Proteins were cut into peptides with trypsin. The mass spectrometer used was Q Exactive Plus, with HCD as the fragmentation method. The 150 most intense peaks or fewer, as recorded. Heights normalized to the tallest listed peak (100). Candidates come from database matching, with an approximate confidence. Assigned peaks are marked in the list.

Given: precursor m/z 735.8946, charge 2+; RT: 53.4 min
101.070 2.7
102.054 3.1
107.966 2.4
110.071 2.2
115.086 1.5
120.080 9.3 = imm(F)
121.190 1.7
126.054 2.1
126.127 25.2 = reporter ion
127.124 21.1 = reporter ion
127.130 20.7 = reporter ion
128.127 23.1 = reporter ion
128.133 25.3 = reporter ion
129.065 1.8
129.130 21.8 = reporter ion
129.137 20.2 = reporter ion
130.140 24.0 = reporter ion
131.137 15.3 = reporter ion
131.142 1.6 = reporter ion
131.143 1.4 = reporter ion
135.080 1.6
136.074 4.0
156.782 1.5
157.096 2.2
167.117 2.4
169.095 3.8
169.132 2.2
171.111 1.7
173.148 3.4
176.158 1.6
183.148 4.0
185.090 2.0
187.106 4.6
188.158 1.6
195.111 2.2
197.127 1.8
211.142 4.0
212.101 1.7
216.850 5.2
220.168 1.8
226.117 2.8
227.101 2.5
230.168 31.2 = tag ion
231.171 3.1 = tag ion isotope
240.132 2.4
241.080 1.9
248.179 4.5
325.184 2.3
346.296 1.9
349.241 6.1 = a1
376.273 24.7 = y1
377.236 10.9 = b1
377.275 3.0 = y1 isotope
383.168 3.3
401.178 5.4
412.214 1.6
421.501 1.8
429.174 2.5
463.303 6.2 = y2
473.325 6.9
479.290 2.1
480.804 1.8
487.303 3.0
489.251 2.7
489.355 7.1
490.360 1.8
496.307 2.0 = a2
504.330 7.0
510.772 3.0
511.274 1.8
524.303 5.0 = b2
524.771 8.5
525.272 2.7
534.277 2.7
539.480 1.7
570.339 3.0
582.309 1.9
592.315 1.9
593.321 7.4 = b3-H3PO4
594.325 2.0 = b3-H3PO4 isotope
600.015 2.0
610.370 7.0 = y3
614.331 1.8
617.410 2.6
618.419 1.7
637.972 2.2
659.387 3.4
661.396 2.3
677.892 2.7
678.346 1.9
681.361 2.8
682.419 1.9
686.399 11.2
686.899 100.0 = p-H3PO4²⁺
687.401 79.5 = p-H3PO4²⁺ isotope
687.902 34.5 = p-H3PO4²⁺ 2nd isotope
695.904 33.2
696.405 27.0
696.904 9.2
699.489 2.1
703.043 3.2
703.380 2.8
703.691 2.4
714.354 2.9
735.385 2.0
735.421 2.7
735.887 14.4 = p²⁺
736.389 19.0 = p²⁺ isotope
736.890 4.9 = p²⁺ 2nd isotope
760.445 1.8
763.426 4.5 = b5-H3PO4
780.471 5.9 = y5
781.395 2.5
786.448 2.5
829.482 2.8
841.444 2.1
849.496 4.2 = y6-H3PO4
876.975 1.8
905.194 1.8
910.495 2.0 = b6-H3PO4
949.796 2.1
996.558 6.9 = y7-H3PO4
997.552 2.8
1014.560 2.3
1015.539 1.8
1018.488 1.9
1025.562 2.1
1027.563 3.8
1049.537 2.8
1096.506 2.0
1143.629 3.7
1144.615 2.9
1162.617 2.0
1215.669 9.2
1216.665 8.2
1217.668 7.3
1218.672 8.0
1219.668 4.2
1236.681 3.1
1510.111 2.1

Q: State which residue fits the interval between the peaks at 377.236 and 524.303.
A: The difference is 147.067, which corresponds to phenylalanine (F), residue mass 147.068.

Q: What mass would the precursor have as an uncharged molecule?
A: Applying (m/z − 1.00728) × 2 yields 1469.775 Da.

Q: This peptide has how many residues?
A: 8 amino acid residues.

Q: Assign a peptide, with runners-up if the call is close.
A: (tmt)-FFS(ph)GIFSK(tmt), probability 99%

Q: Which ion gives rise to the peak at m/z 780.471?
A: The m/z 780.471 peak is y5, meaning the last 5 residues (GIFSK), charge 1+.

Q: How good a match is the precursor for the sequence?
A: We calculate m/z 735.8936, so the error is +1.4 ppm.